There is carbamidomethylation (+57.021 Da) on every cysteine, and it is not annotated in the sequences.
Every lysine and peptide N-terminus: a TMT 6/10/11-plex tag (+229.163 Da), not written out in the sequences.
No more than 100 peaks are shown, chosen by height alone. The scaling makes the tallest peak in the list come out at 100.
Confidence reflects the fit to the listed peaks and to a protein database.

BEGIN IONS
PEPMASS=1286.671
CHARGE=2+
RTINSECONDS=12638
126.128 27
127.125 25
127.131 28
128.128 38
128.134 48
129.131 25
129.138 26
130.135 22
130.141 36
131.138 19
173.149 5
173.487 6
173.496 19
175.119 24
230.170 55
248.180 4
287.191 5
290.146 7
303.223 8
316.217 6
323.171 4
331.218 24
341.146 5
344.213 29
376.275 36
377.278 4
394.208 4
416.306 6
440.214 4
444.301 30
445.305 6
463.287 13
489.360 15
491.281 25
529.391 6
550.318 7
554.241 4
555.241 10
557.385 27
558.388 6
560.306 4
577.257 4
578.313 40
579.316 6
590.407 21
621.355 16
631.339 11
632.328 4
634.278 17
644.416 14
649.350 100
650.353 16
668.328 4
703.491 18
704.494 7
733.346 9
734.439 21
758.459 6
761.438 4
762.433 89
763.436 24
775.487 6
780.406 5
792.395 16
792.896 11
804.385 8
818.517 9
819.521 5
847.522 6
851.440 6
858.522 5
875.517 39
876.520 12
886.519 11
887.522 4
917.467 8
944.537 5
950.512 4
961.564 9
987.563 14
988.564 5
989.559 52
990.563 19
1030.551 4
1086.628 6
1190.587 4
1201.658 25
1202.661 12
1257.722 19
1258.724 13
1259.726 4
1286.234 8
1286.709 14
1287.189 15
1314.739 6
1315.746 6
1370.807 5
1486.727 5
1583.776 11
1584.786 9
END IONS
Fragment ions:
tag reporter: 126.128
tag reporter: 127.125
tag reporter: 127.131
tag reporter: 128.128
tag reporter: 128.134
tag reporter: 129.131
tag reporter: 129.138
tag reporter: 130.135
tag reporter: 130.141
tag reporter: 131.138
y1: 175.119
tag ion: 230.170
y2: 290.146
a1: 316.217
internal PPQ: 323.171
b1: 344.213
internal PPQA: 394.208
a2: 463.287
b2: 491.281
a3: 550.318
internal PPQAC: 554.241
b3-H2O: 560.306
y5: 577.257
b3: 578.313
b3 M+1: 579.316
a4: 621.355
b4-H2O: 631.339
b4-NH3: 632.328
y6: 634.278
b4: 649.350
b4 M+1: 650.353
y7: 733.346
a5: 734.439
b5: 762.433
b5 M+1: 763.436
y15++: 792.395
y15++ M+1: 792.896
y8: 804.385
a6: 847.522
b6: 875.517
b6 M+1: 876.520
y9: 917.467
a7: 961.564
b7: 989.559
b7 M+1: 990.563
y10: 1030.551
y11: 1190.587
y14: 1486.727
y15: 1583.776
y15 M+1: 1584.786
Sequences that fit:
  NFSAIINPPQACILAVGASEDR 99%
Calculated monoisotopic mass: 2571.3318 Da; Cleavages seen: 17 of 21; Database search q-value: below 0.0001; Measured neutral mass: 2571.327 Da; Stretches of unproven order: P9-A11, A18-E20
Probable co-eluting peptide: TILSNQTVDIPENVDITLK [z=2] - y1 376.275, b2 444.301, y2 489.360, b3 557.385, y3 590.407, b4 644.416, y4 703.491, b5 758.459, y5 818.517, b6 886.519, b7 987.563, b8 1086.628, b9 1201.658, y9 1257.722, b10 1314.739, y10 1370.807

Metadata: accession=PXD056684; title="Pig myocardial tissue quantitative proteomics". The sample comes from Sus scrofa domesticus. Sample details: strain: Large White; material: myocardial tissue. Peptides were produced with trypsin as the protease. How were the spectra acquired? On Orbitrap Fusion, using HCD.